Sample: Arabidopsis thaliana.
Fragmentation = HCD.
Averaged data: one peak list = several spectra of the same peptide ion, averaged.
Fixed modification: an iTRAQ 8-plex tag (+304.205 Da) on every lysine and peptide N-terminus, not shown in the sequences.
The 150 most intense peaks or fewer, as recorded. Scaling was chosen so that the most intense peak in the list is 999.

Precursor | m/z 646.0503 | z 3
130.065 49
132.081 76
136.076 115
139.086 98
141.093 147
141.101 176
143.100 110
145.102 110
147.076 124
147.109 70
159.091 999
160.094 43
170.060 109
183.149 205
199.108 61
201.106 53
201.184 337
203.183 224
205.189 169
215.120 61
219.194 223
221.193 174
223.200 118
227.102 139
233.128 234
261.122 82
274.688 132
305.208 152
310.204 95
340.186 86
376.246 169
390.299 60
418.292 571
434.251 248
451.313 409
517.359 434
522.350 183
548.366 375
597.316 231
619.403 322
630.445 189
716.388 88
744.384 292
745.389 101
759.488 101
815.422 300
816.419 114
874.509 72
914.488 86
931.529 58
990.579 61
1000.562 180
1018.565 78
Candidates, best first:
#1 LVLEDGSIWPAK, probability 99%
Mods: only the fixed ones | Chemical formula: C76[13C]14H146N20[15N]2O24 | Calculated monoisotopic mass: 1935.1291 Da | Intensity explained: 40% | Bond coverage: 10 of 11 | Protein match: Carbamoyl phosphate synthase small chain, chloroplastic (CARA, Q9LVW7) | Position in protein: 60-71 | Taxon: Arabidopsis thaliana | Residues whose order the peaks leave open: I8-W9
Peak identities: {"159.09": "imm(W)", "418.29": "b1+", "517.36": "b2+", "451.31": "y1+", "619.40": "y3+", "630.45": "b3+", "522.35": "y2+", "305.21": "tag ion", "759.49": "b4+", "310.20": "y3++", "1018.57": "b7+", "874.51": "b5+", "990.58": "a7+", "390.30": "a1+", "931.53": "b6+", "160.09": "imm(W) iso1"}